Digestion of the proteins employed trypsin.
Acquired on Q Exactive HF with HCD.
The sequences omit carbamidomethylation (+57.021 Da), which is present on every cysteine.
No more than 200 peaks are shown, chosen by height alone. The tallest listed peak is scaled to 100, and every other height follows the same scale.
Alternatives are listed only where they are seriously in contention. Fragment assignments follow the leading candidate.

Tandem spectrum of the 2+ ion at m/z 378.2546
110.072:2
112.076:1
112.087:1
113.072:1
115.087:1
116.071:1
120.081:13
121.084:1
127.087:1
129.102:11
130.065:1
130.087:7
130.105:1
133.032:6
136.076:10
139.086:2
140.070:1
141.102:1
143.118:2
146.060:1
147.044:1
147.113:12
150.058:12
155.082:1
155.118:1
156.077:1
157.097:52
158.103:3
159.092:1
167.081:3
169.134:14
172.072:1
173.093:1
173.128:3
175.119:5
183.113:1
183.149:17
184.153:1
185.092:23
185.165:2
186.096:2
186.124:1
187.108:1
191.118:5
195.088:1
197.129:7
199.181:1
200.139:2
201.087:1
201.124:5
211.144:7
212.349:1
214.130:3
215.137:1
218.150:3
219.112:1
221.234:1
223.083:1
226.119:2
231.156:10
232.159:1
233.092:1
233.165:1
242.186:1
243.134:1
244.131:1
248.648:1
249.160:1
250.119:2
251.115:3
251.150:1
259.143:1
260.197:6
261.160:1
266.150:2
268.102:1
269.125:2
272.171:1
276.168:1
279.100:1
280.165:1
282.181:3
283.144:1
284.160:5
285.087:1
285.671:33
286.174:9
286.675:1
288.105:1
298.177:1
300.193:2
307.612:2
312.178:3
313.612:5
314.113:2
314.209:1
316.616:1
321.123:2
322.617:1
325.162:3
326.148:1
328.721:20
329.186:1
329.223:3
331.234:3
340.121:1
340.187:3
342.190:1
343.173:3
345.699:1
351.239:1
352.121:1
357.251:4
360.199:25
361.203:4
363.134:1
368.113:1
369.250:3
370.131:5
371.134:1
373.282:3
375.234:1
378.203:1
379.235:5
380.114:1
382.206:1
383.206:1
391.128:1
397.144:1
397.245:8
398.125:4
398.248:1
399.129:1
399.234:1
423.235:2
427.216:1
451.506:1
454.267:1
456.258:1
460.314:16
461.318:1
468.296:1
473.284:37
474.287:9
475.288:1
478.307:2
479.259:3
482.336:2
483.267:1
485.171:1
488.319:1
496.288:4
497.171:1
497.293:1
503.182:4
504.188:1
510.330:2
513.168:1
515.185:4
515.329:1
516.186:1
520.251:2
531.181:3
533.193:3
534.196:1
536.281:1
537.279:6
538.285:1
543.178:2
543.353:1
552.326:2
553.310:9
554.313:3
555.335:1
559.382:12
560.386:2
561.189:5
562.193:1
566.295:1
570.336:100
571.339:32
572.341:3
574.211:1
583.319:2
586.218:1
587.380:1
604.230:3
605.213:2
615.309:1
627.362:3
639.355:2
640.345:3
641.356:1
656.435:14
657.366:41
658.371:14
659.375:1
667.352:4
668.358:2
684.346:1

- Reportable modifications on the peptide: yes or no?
  No modifications to list.

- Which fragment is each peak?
  147.113,y1 +K
260.197,y2 +L
373.282,y3 +L
460.314,y4 +S
559.382,y5 +V
656.435,y6 +P
328.721,y6++
197.129,b2 +VP
129.102,y1-H2O
130.087,y1-NH3
242.186,y2-H2O
478.307,b5-H2O
169.134,a2
369.250,p-H2O++
130.105,y1-H2O 13C
329.223,y6++ 13C
461.318,y4 13C
560.386,y5 13C

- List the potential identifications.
  VPVSLLK (firm, 99%)

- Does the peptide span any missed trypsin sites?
  No.